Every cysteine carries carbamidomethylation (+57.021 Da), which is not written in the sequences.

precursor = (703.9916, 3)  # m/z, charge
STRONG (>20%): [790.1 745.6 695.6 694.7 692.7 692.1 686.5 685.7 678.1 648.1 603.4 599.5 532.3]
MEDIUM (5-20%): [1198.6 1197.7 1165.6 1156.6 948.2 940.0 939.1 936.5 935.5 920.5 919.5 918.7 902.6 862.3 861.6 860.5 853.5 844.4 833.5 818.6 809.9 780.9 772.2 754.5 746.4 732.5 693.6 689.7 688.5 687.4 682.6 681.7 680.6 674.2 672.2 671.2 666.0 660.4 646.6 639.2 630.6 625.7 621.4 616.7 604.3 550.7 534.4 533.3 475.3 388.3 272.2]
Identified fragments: 388.3 [y3] | 475.3 [y4] | 532.3 [y5] | 603.4 [y6] | 732.5 [y7] | 625.7 [y12(2+)] | 682.6 [y13(2+)] | 948.2 [y19(2+)] | 660.4 [b7] | 860.5 [b9] | 639.2 [b13(2+)] | 754.5 [b15(2+)] | 790.1 [b16(2+)] | 818.6 [b17(2+)] | 272.2 [y2-17] | 630.6 [b13-18(2+)] | 745.6 [b15-18(2+)] | 780.9 [b16-18(2+)] | 902.6 [b19-18(2+)] | 833.5 [y8 or y16(2+)] | 533.3 [y5+i] | 604.3 [y6+i]
Suggested sequence: SQSAATNSLSNSETEAGSVNR, probability 0.90
PTMs: none; Precursor mass error: -1.9 ppm; Matched intensity: 29%; Backbone bonds with an ion: 10 of 20; Neutral mass: 2108.953 Da

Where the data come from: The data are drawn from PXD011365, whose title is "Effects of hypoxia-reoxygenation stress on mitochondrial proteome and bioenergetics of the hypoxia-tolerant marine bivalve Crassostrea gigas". The biological material was derived from Magallana gigas. Sample details: material: gill mitochondria; extract: phosphoprotein-enriched mitochondrial proteins. Cleavage enzyme: trypsin. Expect fragment mass errors of up to 0.5 m/z.